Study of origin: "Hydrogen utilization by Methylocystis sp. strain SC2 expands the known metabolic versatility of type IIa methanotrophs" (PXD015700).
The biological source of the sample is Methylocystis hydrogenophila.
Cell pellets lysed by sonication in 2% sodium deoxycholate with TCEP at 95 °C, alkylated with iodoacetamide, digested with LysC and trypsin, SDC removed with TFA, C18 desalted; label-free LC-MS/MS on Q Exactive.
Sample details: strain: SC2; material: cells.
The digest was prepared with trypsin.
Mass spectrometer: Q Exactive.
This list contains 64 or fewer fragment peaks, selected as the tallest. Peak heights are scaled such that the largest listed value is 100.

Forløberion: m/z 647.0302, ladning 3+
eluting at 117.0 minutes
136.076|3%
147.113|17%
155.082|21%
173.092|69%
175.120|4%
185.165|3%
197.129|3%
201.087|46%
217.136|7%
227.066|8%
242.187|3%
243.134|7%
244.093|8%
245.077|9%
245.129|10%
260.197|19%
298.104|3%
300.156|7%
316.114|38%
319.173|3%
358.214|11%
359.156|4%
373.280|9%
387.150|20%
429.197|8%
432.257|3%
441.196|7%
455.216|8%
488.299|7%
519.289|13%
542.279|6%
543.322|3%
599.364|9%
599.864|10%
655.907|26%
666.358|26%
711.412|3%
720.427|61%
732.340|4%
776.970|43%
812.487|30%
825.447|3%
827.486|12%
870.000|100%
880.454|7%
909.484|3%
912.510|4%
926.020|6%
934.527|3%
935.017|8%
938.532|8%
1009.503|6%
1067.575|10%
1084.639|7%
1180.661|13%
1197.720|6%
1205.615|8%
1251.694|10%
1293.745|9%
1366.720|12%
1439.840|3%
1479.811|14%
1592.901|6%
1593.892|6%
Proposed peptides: {"AEDAIELITRPLEDIIK": 0.99}
Theoretical neutral mass: 1938.0674 Da | Error: +0.7 ppm | Share of listed intensity explained: 68% | Bond coverage: 12 of 16 | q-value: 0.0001 | Order not shown by the fragments: T9-R10, P11-D14
Marked peaks:
- y15(2+), 870.000
- a2, 173.092
- y12(2+), 720.427
- b2, 201.087
- y13(2+), 776.970
- b3, 316.114
- y14(2+), 812.487
- y11(2+), 655.907
- b4, 387.150
- y2, 260.197
- y1, 147.113
- y7, 827.486
- y10(2+)+i, 599.864
- y10(2+), 599.364
- internal-ED, 245.077
- y3, 373.280
- internal-ED-H2O, 227.066
- internal-PLED, 455.216
- internal-EDAI, 429.197
- internal-IE, 243.134
- internal-DAI, 300.156
- y9, 1084.639
- y10, 1197.720
- a4, 359.156
- y16(2+), 934.527
- b3-H2O, 298.104
- y12, 1439.840
- y2-H2O, 242.187